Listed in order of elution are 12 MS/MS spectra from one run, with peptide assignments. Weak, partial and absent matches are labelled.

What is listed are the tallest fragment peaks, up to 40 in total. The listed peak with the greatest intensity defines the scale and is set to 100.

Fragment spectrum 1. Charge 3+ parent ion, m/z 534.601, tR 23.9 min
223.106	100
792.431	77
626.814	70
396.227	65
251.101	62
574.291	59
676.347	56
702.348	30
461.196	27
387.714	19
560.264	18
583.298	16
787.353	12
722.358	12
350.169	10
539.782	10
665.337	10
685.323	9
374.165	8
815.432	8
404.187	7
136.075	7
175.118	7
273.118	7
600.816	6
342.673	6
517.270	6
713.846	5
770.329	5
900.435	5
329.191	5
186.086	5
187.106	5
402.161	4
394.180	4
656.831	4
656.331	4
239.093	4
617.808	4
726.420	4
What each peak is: y1 at 175.118 | b2 at 273.118 | y6-H2O^2+ at 342.673 | a3 at 374.165 | b6^2+ at 394.180 | b3 at 402.161 | y3 at 404.187 | y4 at 517.270 | y5 at 574.291 | y10^2+ at 600.816 | y11-H2O^2+ at 656.331 | b11^2+ at 656.831 | y11^2+ at 665.337 | y6-NH3 at 685.323 | y6 at 702.348 | y12-NH3^2+ at 713.846 | y12^2+ at 722.358 | b6-NH3 at 770.329 | b6 at 787.353 | y7 at 815.432 | b7 at 900.435
Putative IDs:
1. [Carbamidomethyl]-TNEKEQLQGLNDR | good, 85%
2. other | speculative, 15%
Calculated mass: 1600.7805 Da

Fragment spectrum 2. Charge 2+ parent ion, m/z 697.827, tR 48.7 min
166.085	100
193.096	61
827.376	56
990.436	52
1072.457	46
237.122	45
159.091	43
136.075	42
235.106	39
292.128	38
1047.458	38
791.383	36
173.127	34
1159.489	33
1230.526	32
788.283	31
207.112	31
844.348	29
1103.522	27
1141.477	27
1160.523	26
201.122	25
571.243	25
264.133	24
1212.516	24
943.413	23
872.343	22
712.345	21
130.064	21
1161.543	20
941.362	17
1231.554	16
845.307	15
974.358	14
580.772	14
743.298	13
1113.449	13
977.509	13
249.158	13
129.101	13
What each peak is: y1-H2O at 129.101 | Imm-Y at 136.075 | a1 at 193.096 | a2 at 264.133 | b2 at 292.128 | y6 at 712.345 | y7 at 827.376 | y8 at 990.436 | y9 at 1103.522 | b10-H2O at 1230.526
Putative IDs:
1. [Carbamidomethyl]-YALYDATYETK | speculative, 30%
2. other | fair, 70%

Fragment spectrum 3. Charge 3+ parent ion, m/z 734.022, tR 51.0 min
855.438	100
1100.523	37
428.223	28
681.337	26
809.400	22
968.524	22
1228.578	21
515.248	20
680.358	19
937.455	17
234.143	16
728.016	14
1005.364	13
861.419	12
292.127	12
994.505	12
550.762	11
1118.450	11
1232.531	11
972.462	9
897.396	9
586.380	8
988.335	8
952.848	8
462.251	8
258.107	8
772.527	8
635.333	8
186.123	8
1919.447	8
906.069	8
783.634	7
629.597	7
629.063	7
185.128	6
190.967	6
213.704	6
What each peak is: b1 at 186.123 | y2 at 234.143 | internal GAY at 292.127 | y4 at 462.251 | b9^2+ at 515.248 | b10^2+ at 550.762 | y6 at 680.358 | precursor-H2O^3+ at 728.016 | y7 at 809.400 | y8 at 937.455 | b8 at 972.462 | b10 at 1100.523 | y11 at 1228.578
Putative IDs:
1. [Carbamidomethyl]-KQTIDNSQGAYQEAFDISK | speculative, 35%
2. other | fair, 65%

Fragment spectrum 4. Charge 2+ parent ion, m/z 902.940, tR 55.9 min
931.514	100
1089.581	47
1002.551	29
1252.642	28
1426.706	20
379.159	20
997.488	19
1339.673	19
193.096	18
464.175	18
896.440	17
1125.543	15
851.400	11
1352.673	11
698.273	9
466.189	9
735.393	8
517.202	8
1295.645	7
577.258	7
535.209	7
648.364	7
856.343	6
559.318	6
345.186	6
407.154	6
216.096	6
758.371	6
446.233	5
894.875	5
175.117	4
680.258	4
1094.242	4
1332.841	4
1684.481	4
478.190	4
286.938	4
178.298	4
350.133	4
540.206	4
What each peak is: y1 at 175.117 | b2 at 216.096 | b3 at 379.159 | b4 at 466.189 | b5-H2O at 535.209 | y6 at 648.364 | b6-H2O at 698.273 | y7 at 735.393 | b8-H2O at 856.343 | y9 at 931.514 | y10 at 1002.551 | y11 at 1089.581 | y12 at 1252.642 | y13 at 1339.673 | y14 at 1426.706
Putative IDs:
1. [Carbamidomethyl]-SAYSSYSAPVSSSLSVR | fair, 70%
2. other | speculative, 30%

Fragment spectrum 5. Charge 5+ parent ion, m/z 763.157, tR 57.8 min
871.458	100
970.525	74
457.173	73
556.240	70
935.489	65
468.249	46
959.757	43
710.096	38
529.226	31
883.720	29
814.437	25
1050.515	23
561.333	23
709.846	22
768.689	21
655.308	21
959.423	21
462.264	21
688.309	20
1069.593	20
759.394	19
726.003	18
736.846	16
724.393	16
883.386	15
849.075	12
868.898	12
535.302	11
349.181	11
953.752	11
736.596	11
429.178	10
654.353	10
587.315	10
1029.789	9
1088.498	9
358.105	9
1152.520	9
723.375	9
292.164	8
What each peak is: no ion series assigned
Putative IDs: unknown

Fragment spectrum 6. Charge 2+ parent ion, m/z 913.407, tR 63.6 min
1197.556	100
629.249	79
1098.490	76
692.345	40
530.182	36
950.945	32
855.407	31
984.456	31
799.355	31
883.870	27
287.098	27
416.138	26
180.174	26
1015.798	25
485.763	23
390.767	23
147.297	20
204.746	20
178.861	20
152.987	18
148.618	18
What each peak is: b2 at 287.098 | b3 at 416.138 | b4 at 530.182 | b5 at 629.249 | y6 at 692.345 | y7 at 855.407 | y8 at 984.456 | y9 at 1098.490 | y10 at 1197.556
Putative IDs:
1. [Carbamidomethyl]-DNENVVNEYSSELEK | fair, 75%
2. other | speculative, 25%

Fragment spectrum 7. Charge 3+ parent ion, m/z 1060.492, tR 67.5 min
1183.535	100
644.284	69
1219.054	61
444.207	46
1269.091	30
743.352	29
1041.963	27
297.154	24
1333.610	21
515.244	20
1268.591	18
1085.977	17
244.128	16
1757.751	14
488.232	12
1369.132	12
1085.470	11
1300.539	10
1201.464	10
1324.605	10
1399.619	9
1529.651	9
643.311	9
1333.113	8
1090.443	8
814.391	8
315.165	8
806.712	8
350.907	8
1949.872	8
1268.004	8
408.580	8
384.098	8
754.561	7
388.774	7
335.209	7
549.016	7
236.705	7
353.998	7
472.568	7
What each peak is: b2 at 244.128 | b3-H2O at 297.154 | b3 at 315.165 | b4 at 444.207 | y4 at 488.232 | b5 at 515.244 | b6 at 644.284 | b7 at 743.352 | b8 at 814.391 | y18^2+ at 1041.963 | y19^2+ at 1085.470 | y19^2+ M+1 at 1085.977 | y21^2+ at 1183.535 | y10 at 1201.464 | y22^2+ at 1219.054 | y23^2+ at 1268.591 | y23^2+ M+1 at 1269.091 | y11 at 1300.539 | y24-NH3^2+ at 1324.605 | y24^2+ at 1333.113 | y24^2+ M+1 at 1333.610 | y12 at 1399.619 | y15 at 1757.751
Putative IDs:
1. [Carbamidomethyl]-VSAEAEVAPVSPEVTQEVVEEHC[Carbamidomethyl]ASPEDK | fair, 75%
2. other | speculative, 25%

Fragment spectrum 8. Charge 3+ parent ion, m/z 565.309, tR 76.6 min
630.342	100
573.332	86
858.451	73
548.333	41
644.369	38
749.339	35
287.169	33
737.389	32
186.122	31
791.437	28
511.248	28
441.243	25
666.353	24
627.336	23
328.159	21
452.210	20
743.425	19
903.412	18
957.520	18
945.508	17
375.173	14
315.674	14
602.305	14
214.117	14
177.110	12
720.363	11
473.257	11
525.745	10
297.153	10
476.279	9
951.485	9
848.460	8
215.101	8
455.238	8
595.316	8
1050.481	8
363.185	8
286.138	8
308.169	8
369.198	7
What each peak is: a2 at 186.122 | b2 at 214.117 | internal VD at 215.101 | internal AVD at 286.138 | internal PGAA at 297.153 | y6^2+ at 315.674 | b3 at 328.159 | y3 at 363.185 | b4 at 441.243 | internal PGAAVD at 511.248 | b6 at 595.316 | y13^2+ at 627.336 | y6 at 630.342 | b7 at 666.353 | b8-NH3 at 720.363 | b8 at 737.389 | y7 at 743.425 | y8 at 858.451 | b10 at 951.485 | y9 at 957.520
Putative IDs:
1. [Carbamidomethyl]-GVNLPGAAVDLPAVSEK | fair, 65%
2. other | speculative, 35%

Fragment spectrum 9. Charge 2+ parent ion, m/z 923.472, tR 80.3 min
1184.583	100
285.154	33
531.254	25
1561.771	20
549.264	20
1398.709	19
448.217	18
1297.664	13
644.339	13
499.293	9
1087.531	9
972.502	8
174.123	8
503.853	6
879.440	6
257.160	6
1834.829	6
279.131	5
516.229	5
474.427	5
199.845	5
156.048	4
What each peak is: a2 at 257.160 | b2 at 285.154 | b3 at 448.217 | y5 at 499.293 | b4-H2O at 531.254 | b4 at 549.264 | b5-H2O at 644.339 | y10 at 972.502 | y11 at 1087.531 | y12 at 1184.583 | y13 at 1297.664 | y14 at 1398.709 | y15 at 1561.771
Putative IDs:
1. [Carbamidomethyl]-VQYTLPDGSTLDVGPAR | tentative, 40%
2. other | tentative, 60%

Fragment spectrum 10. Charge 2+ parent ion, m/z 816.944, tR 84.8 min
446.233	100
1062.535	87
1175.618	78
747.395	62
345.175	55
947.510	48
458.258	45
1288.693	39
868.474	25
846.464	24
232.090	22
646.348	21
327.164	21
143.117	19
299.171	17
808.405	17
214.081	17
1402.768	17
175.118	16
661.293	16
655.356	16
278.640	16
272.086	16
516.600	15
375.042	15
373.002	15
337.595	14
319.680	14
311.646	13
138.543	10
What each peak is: y1 at 175.118 | b2-H2O at 214.081 | b2 at 232.090 | b3-H2O at 327.164 | b3 at 345.175 | y4 at 446.233 | b4 at 458.258 | y6 at 646.348 | y7 at 747.395 | y8 at 846.464 | b8-H2O at 868.474 | y9 at 947.510 | y10 at 1062.535 | y11 at 1175.618 | y12 at 1288.693
Putative IDs:
1. [Carbamidomethyl]-SSLLLDTVTSIPSSR | fair, 70%
2. other | speculative, 30%

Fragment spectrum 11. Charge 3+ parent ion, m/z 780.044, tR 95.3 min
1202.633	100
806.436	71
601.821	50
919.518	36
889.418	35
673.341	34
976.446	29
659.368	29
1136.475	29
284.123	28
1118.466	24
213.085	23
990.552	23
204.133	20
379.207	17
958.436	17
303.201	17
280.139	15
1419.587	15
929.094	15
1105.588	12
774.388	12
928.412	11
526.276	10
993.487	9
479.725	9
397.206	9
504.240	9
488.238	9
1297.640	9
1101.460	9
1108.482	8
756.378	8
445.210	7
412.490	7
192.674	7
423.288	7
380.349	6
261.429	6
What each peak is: no ion series assigned
Putative IDs: no reliable match

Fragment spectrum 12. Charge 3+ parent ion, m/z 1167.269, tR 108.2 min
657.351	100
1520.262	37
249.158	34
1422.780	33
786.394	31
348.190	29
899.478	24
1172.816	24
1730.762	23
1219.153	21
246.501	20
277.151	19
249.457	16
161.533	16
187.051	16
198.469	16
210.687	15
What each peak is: a2 at 249.158 | b2 at 277.151 | b3 at 348.190 | y5 at 657.351 | y6 at 786.394 | y7 at 899.478 | y12 at 1422.780 | y27^2+ at 1520.262
Putative IDs:
1. YIAIASTTVETTDPEKEVEPALELLEPID[Carbamidomethyl]QK | speculative, 35%
2. other | fair, 65%

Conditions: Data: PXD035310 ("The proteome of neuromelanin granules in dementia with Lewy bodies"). Organism(s): Homo sapiens. Exploratory study of the proteome of neuromelanin granules and the surrounding substantia nigra tissue, isolated by laser microdissection from post-mortem brains of dementia with Lewy bodies cases and healthy controls. Global label-free data-dependent proteomics was validated by targeted parallel reaction monitoring. enzyme=trypsin. Instrument and fragmentation method: Orbitrap Fusion Lumos, HCD.